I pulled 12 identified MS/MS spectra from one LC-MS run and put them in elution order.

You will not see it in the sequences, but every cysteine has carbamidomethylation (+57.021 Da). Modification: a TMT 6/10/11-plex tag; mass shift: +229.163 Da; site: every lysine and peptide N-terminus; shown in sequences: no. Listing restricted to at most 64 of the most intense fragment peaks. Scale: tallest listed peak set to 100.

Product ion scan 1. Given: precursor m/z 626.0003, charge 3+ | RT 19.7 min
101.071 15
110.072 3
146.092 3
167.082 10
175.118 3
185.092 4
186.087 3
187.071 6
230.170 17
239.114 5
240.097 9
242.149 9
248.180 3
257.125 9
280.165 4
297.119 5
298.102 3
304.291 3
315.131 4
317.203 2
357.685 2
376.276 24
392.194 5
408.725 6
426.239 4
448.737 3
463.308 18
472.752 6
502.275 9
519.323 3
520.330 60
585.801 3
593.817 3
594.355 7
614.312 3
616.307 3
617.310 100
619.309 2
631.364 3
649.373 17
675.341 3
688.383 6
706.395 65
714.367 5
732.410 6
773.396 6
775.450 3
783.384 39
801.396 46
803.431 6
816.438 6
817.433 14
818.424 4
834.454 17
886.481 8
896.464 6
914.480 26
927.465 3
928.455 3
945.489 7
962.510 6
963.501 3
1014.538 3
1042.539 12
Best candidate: SGGADPSLQQGEGSK (99%)
Chemical formula: C72[13C]8H132N20[15N]2O29
Bond coverage: 11 of 14
Identified fragments:
376.276  y1
463.308  y2
520.330  y3
649.373  y4
706.395  y5
834.454  y6
962.510  y7
317.203  b1
617.310  b5
714.367  b6
801.396  b7
914.480  b8
1042.539  b9
631.364  y4-H2O
688.383  y5-H2O
816.438  y6-H2O
817.433  y6-NH3
408.725  y6-H2O 2+
945.489  y7-NH3
472.752  y7-H2O 2+
783.384  b7-H2O
896.464  b8-H2O
773.396  a7
886.481  a8
1014.538  a9
167.082  internal PS-H2O
185.092  internal PS
186.087  internal QG
187.071  internal AD
242.149  internal LQ
257.125  internal QQ
297.119  internal QGE-H2O
315.131  internal QGE
101.071  imm Q
230.170  cleaved tag

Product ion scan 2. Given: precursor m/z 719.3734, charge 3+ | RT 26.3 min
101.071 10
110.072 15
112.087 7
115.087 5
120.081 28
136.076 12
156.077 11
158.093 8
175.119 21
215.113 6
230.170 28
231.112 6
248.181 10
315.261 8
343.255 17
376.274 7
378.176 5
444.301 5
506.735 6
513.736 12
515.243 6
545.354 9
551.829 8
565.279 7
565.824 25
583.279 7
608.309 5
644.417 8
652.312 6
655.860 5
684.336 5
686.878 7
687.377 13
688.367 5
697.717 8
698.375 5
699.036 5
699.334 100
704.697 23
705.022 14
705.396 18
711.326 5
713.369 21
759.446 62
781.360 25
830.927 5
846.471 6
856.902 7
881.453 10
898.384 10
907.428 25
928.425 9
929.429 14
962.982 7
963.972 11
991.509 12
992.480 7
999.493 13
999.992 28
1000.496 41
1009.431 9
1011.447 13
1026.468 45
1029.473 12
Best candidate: LTTVDSQRPGGMTSTYGR (99%)
Chemical formula: C87[13C]4H151N26[15N]O31S
Bond coverage: 14 of 17
Identified fragments:
175.119  y1
583.279  y5
684.336  y6
929.429  y9
1026.468  y10
513.736  y10 2+
699.334  y13 2+
856.902  y16 2+
907.428  y17 2+
343.255  b1
444.301  b2
545.354  b3
644.417  b4
759.446  b5
846.471  b6
565.824  b8 2+
830.927  b14 2+
881.453  b15 2+
962.982  b16 2+
991.509  b17 2+
158.093  y1-NH3
215.113  y2-NH3
378.176  y3-NH3
565.279  y5-H2O
1009.431  y10-NH3
315.261  a1
713.369  precursor-H2O 3+
101.071  imm Q
112.087  imm R-NH3
136.076  imm Y
230.170  cleaved tag

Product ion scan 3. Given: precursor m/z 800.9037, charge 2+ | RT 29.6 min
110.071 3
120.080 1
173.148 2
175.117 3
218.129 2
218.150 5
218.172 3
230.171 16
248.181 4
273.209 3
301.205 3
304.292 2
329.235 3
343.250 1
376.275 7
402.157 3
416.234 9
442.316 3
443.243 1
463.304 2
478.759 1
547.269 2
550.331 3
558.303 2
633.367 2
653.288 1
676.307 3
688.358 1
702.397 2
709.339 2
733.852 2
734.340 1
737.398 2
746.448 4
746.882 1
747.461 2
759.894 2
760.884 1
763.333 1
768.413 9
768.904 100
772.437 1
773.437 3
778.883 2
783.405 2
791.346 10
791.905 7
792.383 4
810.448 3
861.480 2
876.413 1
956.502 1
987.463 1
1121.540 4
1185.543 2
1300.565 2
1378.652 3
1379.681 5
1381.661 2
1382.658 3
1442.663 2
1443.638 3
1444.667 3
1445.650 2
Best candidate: ADMEDLM(+15.99)SSK (99%)
Chemical formula: C60[13C]8H115N13[15N]2O24S2
Bond coverage: 8 of 9
Source protein: Myosin-10 (Myh10, Q9JLT0)
Species: Rattus norvegicus
Identified fragments:
376.275  y1
463.304  y2
550.331  y3
810.448  y5
1185.543  y8
1300.565  y9
301.205  b1
416.234  b2
547.269  b3
676.307  b4
791.346  b5
633.367  y4-CH4SO
861.480  y6-CH4SO
987.463  b7-CH4SO
273.209  a1
791.905  precursor-H2O 2+
792.383  precursor-NH3 2+
230.171  cleaved tag

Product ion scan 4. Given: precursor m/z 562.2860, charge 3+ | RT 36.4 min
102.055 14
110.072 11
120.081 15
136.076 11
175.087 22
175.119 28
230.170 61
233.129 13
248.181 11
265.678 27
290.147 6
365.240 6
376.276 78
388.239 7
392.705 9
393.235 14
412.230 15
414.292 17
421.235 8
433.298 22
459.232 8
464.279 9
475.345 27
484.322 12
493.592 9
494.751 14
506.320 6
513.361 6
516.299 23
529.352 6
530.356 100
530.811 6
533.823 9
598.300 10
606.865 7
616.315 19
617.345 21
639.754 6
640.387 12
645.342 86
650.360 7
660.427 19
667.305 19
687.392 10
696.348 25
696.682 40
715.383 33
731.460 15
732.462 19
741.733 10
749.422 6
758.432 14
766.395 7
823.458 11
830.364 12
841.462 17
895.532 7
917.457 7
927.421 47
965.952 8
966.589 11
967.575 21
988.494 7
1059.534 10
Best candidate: TGQEIPYTFEDR (99%)
Chemical formula: C72[13C]4H114N17[15N]O25
Bond coverage: 8 of 11
Source protein: Serine hydroxymethyltransferase (Shmt2, A6HQW0)
Species: Rattus norvegicus
Identified fragments:
175.119  y1
290.147  y2
667.305  y5
830.364  y6
927.421  y7
388.239  b2
516.299  b3
645.342  b4
758.432  b5
617.345  a4
102.055  imm E
120.081  imm F
136.076  imm Y
230.170  cleaved tag

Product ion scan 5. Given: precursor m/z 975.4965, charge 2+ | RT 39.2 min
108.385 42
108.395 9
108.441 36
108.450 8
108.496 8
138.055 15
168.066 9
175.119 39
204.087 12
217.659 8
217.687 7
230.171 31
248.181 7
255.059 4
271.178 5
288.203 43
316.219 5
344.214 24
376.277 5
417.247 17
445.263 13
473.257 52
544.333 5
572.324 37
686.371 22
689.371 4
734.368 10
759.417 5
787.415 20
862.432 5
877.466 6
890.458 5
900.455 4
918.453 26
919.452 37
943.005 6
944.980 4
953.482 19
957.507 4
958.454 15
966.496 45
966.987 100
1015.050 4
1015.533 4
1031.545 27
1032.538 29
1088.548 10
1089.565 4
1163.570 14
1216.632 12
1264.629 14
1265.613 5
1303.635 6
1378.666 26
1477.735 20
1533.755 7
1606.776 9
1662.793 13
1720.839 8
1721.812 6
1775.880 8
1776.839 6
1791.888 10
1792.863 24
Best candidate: NEVNTMLGQSTEELR (99%)
Chemical formula: C77[13C]4H137N22[15N]O30S
Bond coverage: 13 of 14
Identified fragments:
175.119  y1
288.203  y2
417.247  y3
734.368  y6
862.432  y7
919.452  y8
1032.538  y9
1163.570  y10
1264.629  y11
1378.666  y12
1477.735  y13
1606.776  y14
344.214  b1
473.257  b2
572.324  b3
686.371  b4
787.415  b5
918.453  b6
1031.545  b7
1088.548  b8
1216.632  b9
1303.635  b10
1533.755  b12
1662.793  b13
1775.880  b14
271.178  y2-NH3
900.455  b6-H2O
316.219  a1
445.263  a2
544.333  a3
759.417  a5
890.458  a6
966.496  precursor-H2O 2+
966.987  precursor-NH3 2+
230.171  cleaved tag

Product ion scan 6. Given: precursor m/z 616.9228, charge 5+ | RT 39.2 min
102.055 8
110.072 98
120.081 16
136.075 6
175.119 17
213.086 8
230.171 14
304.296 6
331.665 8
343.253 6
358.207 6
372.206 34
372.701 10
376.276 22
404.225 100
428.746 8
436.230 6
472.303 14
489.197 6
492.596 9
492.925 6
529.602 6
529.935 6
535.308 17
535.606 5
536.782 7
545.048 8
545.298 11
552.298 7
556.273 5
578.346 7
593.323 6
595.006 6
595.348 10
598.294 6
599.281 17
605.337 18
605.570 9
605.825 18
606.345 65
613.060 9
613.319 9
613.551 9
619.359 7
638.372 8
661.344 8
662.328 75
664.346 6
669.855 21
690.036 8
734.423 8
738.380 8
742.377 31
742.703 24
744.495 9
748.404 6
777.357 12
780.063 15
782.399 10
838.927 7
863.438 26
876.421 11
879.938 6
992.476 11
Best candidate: GTFAHLSELHCDKLHVDPENFR (99%)
Chemical formula: C131[13C]8H212N36[15N]2O39S
Bond coverage: 13 of 21
Identified fragments:
175.119  y1
436.230  y3
662.328  y5
331.665  y5 2+
777.357  y6
876.421  y7
879.938  y12 2+
742.377  y16 3+
780.063  y17 3+
535.308  b3
606.345  b4
372.206  b5 2+
428.746  b6 2+
536.782  b8 2+
593.323  b9 2+
690.036  b14 3+
578.346  a4
613.319  precursor-H2O 5+
213.086  internal DP
102.055  imm E
110.072  imm H
120.081  imm F
230.171  cleaved tag

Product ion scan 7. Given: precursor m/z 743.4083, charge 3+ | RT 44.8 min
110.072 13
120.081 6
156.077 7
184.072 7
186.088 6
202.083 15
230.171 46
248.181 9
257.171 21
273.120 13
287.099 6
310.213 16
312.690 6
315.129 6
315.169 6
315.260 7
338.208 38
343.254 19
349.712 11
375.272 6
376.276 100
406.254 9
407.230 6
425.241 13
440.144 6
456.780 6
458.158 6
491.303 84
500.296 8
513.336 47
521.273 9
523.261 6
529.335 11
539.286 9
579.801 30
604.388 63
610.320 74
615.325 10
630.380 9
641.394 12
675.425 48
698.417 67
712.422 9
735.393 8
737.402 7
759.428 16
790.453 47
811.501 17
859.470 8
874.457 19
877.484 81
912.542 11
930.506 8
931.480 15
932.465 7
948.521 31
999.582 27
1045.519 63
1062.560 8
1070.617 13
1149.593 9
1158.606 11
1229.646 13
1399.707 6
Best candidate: IWTEDGNLASTLGQHK (99%)
Chemical formula: C93[13C]8H160N24[15N]2O30
Bond coverage: 15 of 15
Source protein: TBL1X/Y related 1 (Tbl1x, A0A0G2JY80)
Species: Rattus norvegicus
Identified fragments:
376.276  y1
513.336  y2
257.171  y2 2+
641.394  y3
698.417  y4
349.712  y4 2+
811.501  y5
406.254  y5 2+
912.542  y6
456.780  y6 2+
999.582  y7
500.296  y7 2+
1070.617  y8
735.393  y12 2+
343.254  b1
529.335  b2
630.380  b3
759.428  b4
874.457  b5
931.480  b6
1045.519  b7
1158.606  b8
1229.646  b9
312.690  y3-NH3 2+
1399.707  b11-H2O
315.260  a1
737.402  precursor-H2O 3+
186.088  internal GQ
287.099  internal DGN
110.072  imm H
230.171  cleaved tag

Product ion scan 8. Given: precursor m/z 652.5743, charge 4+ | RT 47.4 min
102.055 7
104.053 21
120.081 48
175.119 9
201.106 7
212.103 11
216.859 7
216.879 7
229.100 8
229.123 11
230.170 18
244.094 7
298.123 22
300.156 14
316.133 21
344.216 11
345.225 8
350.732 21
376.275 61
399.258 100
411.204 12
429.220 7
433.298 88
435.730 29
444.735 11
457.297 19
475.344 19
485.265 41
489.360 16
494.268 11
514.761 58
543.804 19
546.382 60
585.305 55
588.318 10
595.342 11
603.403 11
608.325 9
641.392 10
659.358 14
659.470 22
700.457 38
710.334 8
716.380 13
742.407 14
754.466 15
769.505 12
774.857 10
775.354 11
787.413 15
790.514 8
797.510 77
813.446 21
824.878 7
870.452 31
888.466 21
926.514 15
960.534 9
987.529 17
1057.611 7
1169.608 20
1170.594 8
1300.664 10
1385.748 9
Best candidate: NPPGFAFVEFEDPRDAEDAVR (99%)
Chemical formula: C114[13C]4H172N29[15N]O37
Bond coverage: 10 of 20
Identified fragments:
175.119  y1
345.225  y3
775.354  y7
514.761  y9 2+
710.334  y12 2+
774.857  y13 2+
344.216  b1
595.342  b4
742.407  b5
813.446  b6
102.055  imm E
120.081  imm F
230.170  cleaved tag
Further peaks fit a co-eluting peptide: GTEAAGATVVEAVPMSLPPQVK, charge 4, m/z 653.37; its peaks: y1 376.275, y2 475.344, b4 588.318, y3 603.403, b5 659.358, y4 700.457, b6 716.380, b7 787.413, y5 797.510, b8 888.466, b9 987.529, b13 1385.748

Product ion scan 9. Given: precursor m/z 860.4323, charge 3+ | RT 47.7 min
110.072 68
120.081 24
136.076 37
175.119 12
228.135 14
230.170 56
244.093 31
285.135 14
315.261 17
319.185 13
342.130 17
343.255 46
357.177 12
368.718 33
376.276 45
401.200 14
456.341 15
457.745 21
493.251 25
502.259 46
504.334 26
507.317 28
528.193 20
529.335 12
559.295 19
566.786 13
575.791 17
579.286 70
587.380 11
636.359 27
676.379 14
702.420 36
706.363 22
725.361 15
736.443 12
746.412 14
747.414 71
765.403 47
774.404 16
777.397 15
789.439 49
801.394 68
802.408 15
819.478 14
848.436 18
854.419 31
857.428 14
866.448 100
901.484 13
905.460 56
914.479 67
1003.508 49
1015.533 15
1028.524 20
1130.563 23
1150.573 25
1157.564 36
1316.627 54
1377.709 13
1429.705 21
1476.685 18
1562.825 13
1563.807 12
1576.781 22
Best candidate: ILMDSPEDADIFHTEEMK (99%)
Chemical formula: C107[13C]8H181N23[15N]2O37S2
Bond coverage: 14 of 17
Source protein: 5'-AMP-activated protein kinase subunit beta-1 (Prkab1, P80386)
Species: Rattus norvegicus
Identified fragments:
376.276  y1
507.317  y2
636.359  y3
765.403  y4
866.448  y5
1003.508  y6
502.259  y6 2+
1150.573  y7
575.791  y7 2+
725.361  y10 2+
343.255  b1
456.341  b2
587.380  b3
789.439  b5
1015.533  b7
1130.563  b8
1316.627  b10
1429.705  b11
1576.781  b12
857.428  b13 2+
848.436  y5-H2O
493.251  y6-H2O 2+
566.786  y7-H2O 2+
315.261  a1
285.135  internal FH
342.130  internal PED
528.193  internal PEDAD
110.072  imm H
120.081  imm F
230.170  cleaved tag

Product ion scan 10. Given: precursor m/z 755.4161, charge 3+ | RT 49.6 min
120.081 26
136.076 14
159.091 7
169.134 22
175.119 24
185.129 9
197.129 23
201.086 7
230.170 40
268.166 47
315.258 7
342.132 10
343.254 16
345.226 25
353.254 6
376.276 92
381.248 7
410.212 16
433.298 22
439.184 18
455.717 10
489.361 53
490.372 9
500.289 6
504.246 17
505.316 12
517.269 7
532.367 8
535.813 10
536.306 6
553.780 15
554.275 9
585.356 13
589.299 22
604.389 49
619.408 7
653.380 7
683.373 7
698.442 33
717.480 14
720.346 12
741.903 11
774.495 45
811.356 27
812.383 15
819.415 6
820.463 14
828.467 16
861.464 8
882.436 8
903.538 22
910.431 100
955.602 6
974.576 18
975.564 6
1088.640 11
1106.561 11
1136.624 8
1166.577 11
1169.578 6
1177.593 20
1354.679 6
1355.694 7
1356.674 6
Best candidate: NGYSCVPVALAEGLDIK (99%)
Chemical formula: C95[13C]8H168N22[15N]2O30S
Bond coverage: 11 of 16
Source protein: Lysine-specific histone demethylase (Kdm1a, A0ABK0LI04)
Species: Rattus norvegicus
Identified fragments:
376.276  y1
489.361  y2
604.389  y3
717.480  y4
774.495  y5
903.538  y6
974.576  y7
811.356  b5
910.431  b6
1106.561  b8
1177.593  b9
536.306  a3
882.436  a6
169.134  internal VP-CO
185.129  internal AL
197.129  internal VP
201.086  internal AE
268.166  internal PVA
381.248  internal PVAL
136.076  imm Y
230.170  cleaved tag

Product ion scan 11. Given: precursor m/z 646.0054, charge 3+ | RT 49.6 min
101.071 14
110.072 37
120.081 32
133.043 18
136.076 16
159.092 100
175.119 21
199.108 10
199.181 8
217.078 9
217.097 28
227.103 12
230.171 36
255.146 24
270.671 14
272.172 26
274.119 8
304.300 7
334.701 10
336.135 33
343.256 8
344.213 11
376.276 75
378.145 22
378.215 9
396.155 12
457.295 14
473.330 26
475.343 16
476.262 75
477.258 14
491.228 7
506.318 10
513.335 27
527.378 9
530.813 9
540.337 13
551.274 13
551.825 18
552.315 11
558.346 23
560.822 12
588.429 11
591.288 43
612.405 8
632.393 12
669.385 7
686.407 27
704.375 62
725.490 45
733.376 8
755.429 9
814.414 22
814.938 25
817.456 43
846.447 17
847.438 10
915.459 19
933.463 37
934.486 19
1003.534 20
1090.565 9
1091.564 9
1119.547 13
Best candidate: NLTQCSWLLDGFPR (99%)
Chemical formula: C84[13C]4H135N22[15N]O24S
Bond coverage: 12 of 13
Source protein: GTP:AMP phosphotransferase AK3, mitochondrial (Ak3, P29411)
Species: Rattus norvegicus
Identified fragments:
175.119  y1
272.172  y2
476.262  y4
591.288  y5
704.375  y6
817.456  y7
1003.534  y8
1090.565  y9
344.213  b1
457.295  b2
558.346  b3
686.407  b4
933.463  b6
1119.547  b7
255.146  y2-NH3
540.337  b3-H2O
669.385  b4-NH3
915.459  b6-H2O
274.119  internal SW
101.071  imm Q
120.081  imm F
133.043  imm C(cam)
159.092  imm W
230.171  cleaved tag
1091.564  y9 M+1

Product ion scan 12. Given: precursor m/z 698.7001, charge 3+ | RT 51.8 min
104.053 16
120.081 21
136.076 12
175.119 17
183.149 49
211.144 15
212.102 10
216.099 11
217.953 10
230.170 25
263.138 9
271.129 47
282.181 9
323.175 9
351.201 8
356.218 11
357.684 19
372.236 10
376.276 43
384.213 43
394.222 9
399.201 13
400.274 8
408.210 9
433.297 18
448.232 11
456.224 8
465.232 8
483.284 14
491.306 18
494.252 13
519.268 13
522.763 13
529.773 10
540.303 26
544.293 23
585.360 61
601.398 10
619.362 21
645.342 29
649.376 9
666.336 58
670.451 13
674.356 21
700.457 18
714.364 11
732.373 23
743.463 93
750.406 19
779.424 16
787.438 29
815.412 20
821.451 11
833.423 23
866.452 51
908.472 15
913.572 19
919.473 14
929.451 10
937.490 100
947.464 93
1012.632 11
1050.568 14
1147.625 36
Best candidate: GQETSTNPIASIFAWSR (99%)
Chemical formula: C90[13C]4H145N24[15N]O29
Bond coverage: 13 of 16
Identified fragments:
175.119  y1
448.232  y3
519.268  y4
666.336  y5
779.424  y6
866.452  y7
937.490  y8
1050.568  y9
1147.625  y10
544.293  b3
645.342  b4
732.373  b5
833.423  b6
947.464  b7
919.473  y8-H2O
714.364  b5-H2O
815.412  b6-H2O
929.451  b7-H2O
282.181  internal PIA
120.081  imm F
230.170  cleaved tag

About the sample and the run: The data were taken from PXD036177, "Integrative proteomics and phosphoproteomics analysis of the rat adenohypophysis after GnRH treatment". Species sampled: Rattus norvegicus. Recorded for this sample: material: adenohypophysis; multiplexed conditions: negative control and GnRH (gonadorelin) treated. The digesting enzyme was trypsin. For these measurements the instrument was Q Exactive HF and fragmentation was done by HCD.